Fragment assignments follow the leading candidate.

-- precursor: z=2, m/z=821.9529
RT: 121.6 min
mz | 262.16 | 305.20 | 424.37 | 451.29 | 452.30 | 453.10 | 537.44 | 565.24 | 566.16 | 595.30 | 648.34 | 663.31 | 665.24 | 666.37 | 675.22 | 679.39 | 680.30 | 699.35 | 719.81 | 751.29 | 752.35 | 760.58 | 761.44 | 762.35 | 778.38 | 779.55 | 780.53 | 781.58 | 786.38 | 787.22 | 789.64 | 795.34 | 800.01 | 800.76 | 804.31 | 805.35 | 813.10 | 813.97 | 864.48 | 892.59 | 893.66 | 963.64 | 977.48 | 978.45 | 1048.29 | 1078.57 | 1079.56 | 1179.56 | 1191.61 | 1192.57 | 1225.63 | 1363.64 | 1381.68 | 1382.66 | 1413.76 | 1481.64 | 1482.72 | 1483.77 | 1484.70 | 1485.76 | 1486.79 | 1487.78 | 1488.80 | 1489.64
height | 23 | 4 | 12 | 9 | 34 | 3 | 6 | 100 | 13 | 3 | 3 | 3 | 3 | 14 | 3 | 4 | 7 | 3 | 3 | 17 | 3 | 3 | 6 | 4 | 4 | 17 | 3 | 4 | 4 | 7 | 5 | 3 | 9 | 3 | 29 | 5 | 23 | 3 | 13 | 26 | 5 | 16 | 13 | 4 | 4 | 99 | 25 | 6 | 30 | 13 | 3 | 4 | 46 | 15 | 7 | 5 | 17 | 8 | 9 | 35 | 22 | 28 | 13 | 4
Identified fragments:
- y2 +SR, 262.16
- y5 +TSD, 565.24
- y6 +D, 680.30
- y7 +A, 751.29
- y8 +L, 864.48
- y9 +L, 977.48
- y10 +T, 1078.57
- y11 +I, 1191.61
- b1 +[+304.2071]-F, 452.30
- b3 +IT, 666.37
- b4 +L, 779.55
- b5 +L, 892.59
- b6 +A, 963.64
- b8 +DT, 1179.56
- b10 +SD, 1381.68
- y6-NH3, 663.31
- b3-H2O, 648.34
- b4-H2O, 761.44
- b10-H2O, 1363.64
- a1, 424.37
- a2, 537.44
- prec-H2O²⁺, 813.10
- b1 13C, 453.10
- y5 13C, 566.16
- y7 13C, 752.35
- b4 13C, 780.53
- b5 13C, 893.66
- y9 13C, 978.45
- y10 13C, 1079.56
- y11 13C, 1192.57
- b10 13C, 1382.66
Candidate: [+304.2071]-FITLLADTSDSR
ID confidence: confident, 99%
Could also be: n/a
Molecular formula: C66[13C]7H120N16[15N]2O24; Intensity explained: 69%; Cleavages seen: 9 of 11; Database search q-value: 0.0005; Order taken from the database: S9-D10, S11-R12

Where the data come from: The origin of the sample is Homo sapiens. Sample details: strain: HEK293; material: streptavidin pulldown of cell lysate; extract: biotinylated proteins (BASU proximity labelling, streptavidin enrichment); mixed conditions: ZIKV sfRNA-BoxB or control RNA motif, Zika virus or mock infection. The peptides come from proteins digested with trypsin. Instrument and fragmentation method: Q Exactive HF, CID. Fragment tolerance: 0.5 m/z.